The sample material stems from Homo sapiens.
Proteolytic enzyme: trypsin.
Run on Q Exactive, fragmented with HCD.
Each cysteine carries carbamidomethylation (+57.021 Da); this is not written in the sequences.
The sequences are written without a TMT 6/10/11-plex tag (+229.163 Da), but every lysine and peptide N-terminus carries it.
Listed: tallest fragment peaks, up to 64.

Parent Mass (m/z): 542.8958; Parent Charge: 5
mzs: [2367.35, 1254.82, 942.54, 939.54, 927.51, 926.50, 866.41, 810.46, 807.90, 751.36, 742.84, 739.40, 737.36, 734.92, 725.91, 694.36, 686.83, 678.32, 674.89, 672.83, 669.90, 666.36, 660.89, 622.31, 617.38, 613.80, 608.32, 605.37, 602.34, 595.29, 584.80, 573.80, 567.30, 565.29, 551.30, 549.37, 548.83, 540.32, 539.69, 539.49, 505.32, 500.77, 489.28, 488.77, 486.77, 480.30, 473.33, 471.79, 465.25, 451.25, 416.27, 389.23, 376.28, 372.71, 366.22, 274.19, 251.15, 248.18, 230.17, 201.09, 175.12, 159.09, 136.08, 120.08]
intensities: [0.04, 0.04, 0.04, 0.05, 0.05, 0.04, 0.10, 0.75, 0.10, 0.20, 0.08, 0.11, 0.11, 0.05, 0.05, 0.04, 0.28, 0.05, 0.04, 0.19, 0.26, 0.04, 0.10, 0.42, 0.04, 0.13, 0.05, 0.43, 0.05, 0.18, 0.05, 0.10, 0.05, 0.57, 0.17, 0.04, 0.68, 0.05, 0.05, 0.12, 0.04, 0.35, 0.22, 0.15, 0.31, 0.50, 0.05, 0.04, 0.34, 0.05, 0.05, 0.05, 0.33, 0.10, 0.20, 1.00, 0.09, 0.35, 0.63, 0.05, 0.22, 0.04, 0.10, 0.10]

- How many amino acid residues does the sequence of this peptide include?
  The peptide has 18 residues.

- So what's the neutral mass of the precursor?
  Neutral mass = 5 × (m/z − 1.00728) = 2709.443 Da.

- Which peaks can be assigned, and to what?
    376.28 y1
  416.27 y4^2
  480.30 y5^2
  548.83 y6^2
  366.22 y6^3
  605.37 y7^2
  669.90 y8^2
  372.71 b4^2
  465.25 b6^2
  500.77 b7^2
  565.29 b8^2
  622.31 b9^2
  686.83 b10^2
  751.36 b11^2
  807.90 b12^2
  471.79 y5-NH3^2
  540.32 y6-NH3^2
  660.89 y8-H2O^2
  613.80 b9-NH3^2
  678.32 b10-NH3^2
  742.84 b11-NH3^2
  539.49 p-NH3^5
  201.09 int AE
  251.15 int LH
  159.09 immonium W
  230.17 whole tag
  539.69 p-NH3^5 isotope

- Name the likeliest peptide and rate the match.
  {"TRQEQGAENEELHQLWRK": "99%"}